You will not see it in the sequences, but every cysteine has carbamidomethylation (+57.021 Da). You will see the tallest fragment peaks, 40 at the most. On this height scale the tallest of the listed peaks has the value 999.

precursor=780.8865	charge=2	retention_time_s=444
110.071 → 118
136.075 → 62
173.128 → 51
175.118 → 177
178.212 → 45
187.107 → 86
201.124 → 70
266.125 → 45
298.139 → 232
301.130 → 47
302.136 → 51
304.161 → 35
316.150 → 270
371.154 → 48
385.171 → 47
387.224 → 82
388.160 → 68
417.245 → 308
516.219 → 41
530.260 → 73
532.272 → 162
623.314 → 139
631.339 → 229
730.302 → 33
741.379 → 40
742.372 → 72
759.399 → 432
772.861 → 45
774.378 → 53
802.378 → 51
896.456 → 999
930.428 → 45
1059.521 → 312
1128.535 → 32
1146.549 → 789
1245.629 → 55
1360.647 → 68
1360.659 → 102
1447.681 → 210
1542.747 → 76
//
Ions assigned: 110.071 -> immonium H | 136.075 -> immonium Y | 173.128 -> a2 | 175.118 -> y1 | 187.107 -> int(VS) | 201.124 -> b2 | 266.125 -> int(HQ) | 298.139 -> b3-H2O | 301.130 -> int(YH) | 302.136 -> int(SDV) | 304.161 -> y2 | 316.150 -> b3 | 388.160 -> int(SYH) | 417.245 -> y3 | 516.219 -> int(SYHQ) | 530.260 -> y8++ | 532.272 -> y4 | 623.314 -> y10++ | 631.339 -> y5 | 742.372 -> y6-NH3 | 759.399 -> y6 | 774.378 -> a7 | 802.378 -> b7 | 896.456 -> y7 | 930.428 -> b8 | 1059.521 -> y8 | 1128.535 -> y9-H2O | 1146.549 -> y9 | 1245.629 -> y10 | 1360.647 -> y11 | 1447.681 -> y12
First choice: LSDVSYHQVDLER, firm
Mods: none
Mass error: +0.3 ppm
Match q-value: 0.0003
Measured neutral mass: 1559.758 Da

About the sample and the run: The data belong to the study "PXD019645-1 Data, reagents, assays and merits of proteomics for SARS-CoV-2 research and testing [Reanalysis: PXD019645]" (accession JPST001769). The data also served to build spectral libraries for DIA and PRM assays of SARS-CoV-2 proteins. Digestion of the proteins employed trypsin. The instrument used was Orbitrap Fusion Lumos.